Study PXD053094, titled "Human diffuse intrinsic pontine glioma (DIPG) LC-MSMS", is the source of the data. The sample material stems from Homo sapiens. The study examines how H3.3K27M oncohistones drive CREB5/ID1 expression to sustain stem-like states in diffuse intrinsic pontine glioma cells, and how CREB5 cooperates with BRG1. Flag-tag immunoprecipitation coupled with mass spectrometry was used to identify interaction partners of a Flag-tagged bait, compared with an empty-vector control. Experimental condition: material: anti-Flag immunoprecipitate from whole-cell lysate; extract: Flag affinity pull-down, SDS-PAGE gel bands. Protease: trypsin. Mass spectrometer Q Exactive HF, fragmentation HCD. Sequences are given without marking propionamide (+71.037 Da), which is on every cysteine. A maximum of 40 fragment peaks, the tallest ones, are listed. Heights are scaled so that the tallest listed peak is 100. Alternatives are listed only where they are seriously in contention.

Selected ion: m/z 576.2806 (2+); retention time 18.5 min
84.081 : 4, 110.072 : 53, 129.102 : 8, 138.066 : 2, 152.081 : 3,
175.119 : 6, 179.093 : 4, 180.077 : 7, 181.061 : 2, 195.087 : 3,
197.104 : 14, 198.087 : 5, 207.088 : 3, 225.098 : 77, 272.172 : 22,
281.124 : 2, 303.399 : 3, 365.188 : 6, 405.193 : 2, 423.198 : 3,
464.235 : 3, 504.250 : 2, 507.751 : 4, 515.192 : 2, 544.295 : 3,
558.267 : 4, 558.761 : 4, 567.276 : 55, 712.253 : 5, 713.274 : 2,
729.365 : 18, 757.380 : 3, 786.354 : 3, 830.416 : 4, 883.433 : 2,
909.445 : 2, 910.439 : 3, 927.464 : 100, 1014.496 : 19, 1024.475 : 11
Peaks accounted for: immonium H (110.072); y1 (175.119); a2 (197.104); b2-H2O (207.088); b2 (225.098); y6++ (365.188); b4 (423.198); y8++ (464.235); y4 (504.250); y9++ (507.751); p-H2O++ (567.276); y6 (729.365); y7 (830.416); y8-NH3 (910.439); y8 (927.464); y9 (1014.496)
Hits:
1. HSPTPQQSNR 99%
Modifications: none | Calculated mass: 1150.5479 Da | Cleavages seen: 6 of 9 | Source protein: Serine/arginine repetitive matrix protein 1 (SRRM1, Q8IYB3) | Residues: 413-422 | Order not fixed by the main ion series: P5-Q6, Q7-N9